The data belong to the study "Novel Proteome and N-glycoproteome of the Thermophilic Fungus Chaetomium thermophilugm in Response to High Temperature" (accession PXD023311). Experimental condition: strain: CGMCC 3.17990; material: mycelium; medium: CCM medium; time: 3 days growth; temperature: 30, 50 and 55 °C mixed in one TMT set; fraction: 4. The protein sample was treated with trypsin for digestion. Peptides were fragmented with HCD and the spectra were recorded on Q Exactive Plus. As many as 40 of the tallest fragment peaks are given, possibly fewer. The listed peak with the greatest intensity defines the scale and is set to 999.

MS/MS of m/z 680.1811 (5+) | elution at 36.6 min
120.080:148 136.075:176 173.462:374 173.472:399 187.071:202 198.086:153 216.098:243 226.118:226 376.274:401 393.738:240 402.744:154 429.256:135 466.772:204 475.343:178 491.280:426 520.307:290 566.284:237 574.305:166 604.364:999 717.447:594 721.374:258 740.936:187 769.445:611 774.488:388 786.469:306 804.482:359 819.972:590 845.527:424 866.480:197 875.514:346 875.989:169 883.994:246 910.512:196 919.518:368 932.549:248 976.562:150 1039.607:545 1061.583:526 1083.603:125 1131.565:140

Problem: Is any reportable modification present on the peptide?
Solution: Yes, this peptide carries a TMT 6/10/11-plex tag on the N-terminus, carbamidomethylation on H23 and a TMT 6/10/11-plex tag on K29.

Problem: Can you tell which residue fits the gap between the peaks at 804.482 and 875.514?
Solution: The two peaks differ by 71.032; this matches alanine (A), residue mass 71.037.

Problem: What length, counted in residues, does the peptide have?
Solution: A total of 29 residues.

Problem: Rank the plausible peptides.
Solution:
1) [+229.1629]-FNLLSAGEVAGSALAQTGSQLIH[+57.0215]AGELVK[+229.1629], 0.90

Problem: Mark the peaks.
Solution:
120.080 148 imm(F)
136.075 176 unassigned
173.462 374 unassigned
173.472 399 unassigned
187.071 202 internal GE
198.086 153 internal SQ-H2O
216.098 243 internal SQ
226.118 226 unassigned
376.274 401 y1
393.738 240 unassigned
402.744 154 unassigned
429.256 135 unassigned
466.772 204 unassigned
475.343 178 y2
491.280 426 b2
520.307 290 y7++
566.284 237 unassigned
574.305 166 unassigned
604.364 999 b3
717.447 594 b4
721.374 258 unassigned
740.936 187 y11++
769.445 611 y12++
774.488 388 y5
786.469 306 b5-H2O
804.482 359 b5
819.972 590 y13++
845.527 424 y6
866.480 197 unassigned
875.514 346 b6
875.989 169 unassigned
883.994 246 y14++
910.512 196 y15-H2O++
919.518 368 y15++
932.549 248 unassigned
976.562 150 unassigned
1039.607 545 y7
1061.583 526 b8
1083.603 125 y19++
1131.565 140 unassigned

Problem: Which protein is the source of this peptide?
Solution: Cytochrome b-c1 complex subunit 2, mitochondrial (CTHT_0007240, G0RYM7, Chaetomium thermophilum), residues 378 to 406.

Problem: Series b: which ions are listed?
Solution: b2, b3, b4, b5, b6 and b8.